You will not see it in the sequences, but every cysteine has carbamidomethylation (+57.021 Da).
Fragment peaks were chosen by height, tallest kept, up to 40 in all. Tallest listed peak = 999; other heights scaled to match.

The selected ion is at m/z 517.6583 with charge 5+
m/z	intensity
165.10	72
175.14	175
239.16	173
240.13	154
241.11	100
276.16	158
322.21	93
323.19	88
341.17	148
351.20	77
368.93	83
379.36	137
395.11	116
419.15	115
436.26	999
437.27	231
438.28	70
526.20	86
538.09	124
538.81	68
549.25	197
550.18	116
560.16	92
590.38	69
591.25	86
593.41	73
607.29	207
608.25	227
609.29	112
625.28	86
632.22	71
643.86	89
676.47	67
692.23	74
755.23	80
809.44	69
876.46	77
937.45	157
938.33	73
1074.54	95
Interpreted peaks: y1 = 175.14 | y2 = 322.21 | y3 = 379.36 | y4 = 436.26 | y5 = 549.25 | y6 2+ = 341.17 | y7 = 809.44 | y8 = 937.45 | y9 = 1074.54 | y11 2+ = 643.86 | y12 2+ = 692.23 | b5 = 526.20 | b6 = 625.28 | y4-NH3 = 419.15 | b2-H2O = 239.16 | b6-H2O = 607.29 | b6-NH3 = 608.25 | y4 iso1 = 437.27 | b6-NH3 iso1 = 609.29 | y8 iso1 = 938.33
Putative peptide: QKPDGVFQEDGPVIHQEMIGGFR
Certainty: very high
Also possible: none close
Modified residues: none | Elemental formula: C114H174N32O35S | Theoretical neutral mass: 2583.2540 Da | Precursor error: +0.4 ppm | Protein's organism: Mus musculus | Observed mass: 2583.255 Da

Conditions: The sample originates from Mus musculus. The protease used was trypsin. Fragments were measured at unit resolution, so match them within 0.5 m/z.